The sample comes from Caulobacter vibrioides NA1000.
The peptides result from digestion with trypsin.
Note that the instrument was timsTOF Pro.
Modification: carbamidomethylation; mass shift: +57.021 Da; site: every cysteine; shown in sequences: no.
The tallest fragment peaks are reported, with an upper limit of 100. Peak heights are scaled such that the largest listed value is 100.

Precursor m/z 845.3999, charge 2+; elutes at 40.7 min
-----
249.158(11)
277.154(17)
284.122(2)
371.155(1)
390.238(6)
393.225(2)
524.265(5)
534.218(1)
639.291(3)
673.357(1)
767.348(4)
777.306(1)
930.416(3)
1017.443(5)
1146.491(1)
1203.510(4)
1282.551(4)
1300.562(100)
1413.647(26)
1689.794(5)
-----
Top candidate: YLLPGESYQDMFAR, probability 0.99
Elemental formula: C77H112N18O23S; Monoisotopic mass: 1688.7868 Da; Precursor mass error: -0.9 ppm; Intensity explained: 99%; Cleavages seen: 10 of 13; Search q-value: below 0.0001; From protein: Ribonucleoside-diphosphate reductase (CCNA_03607, A0A0H3CC10); Location: 58-71; Order taken from the database: Y1-L2, F12-R14
Annotation: 393.23 (y3+), 524.27 (y4+), 639.29 (y5+), 767.35 (y6+), 930.42 (y7+), 1017.44 (y8+), 1146.49 (y9+), 1203.51 (y10+), 1300.56 (y11+), 1413.65 (y12+), 277.15 (b2+), 390.24 (b3+), 673.36 (b6+), 1282.55 (y11-H2O+), 249.16 (a2+), 1689.79 (precursor+), 284.12 (int(PGE)), 371.16 (int(PGES)), 534.22 (int(PGESY))